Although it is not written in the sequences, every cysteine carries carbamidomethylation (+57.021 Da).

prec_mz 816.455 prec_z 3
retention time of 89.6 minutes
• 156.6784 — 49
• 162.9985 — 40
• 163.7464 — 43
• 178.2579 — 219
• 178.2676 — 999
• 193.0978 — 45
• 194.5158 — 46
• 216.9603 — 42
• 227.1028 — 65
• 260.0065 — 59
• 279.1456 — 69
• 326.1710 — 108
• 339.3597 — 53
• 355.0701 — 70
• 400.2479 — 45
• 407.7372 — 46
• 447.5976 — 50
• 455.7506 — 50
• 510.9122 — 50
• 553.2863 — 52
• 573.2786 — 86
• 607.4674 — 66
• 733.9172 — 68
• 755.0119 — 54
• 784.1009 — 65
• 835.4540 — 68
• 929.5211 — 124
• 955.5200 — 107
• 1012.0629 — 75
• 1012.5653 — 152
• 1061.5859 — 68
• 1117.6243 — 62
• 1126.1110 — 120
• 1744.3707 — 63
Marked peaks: 733.9172 y13++, 955.5200 y17++, 1012.0629 y18++, 1061.5859 y19++, 1126.1110 y20++, 326.1710 b3, 1012.5653 y18++ M+1
Best hit: VPEVLQLSDALRDDILPELGVR
Confidence: 60%
Other possibilities: anything else (40%)

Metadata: The sample: organism: Papio (baboon). Enzyme used for proteolysis: trypsin. For these measurements the instrument was Orbitrap Fusion Lumos and fragmentation was done by HCD.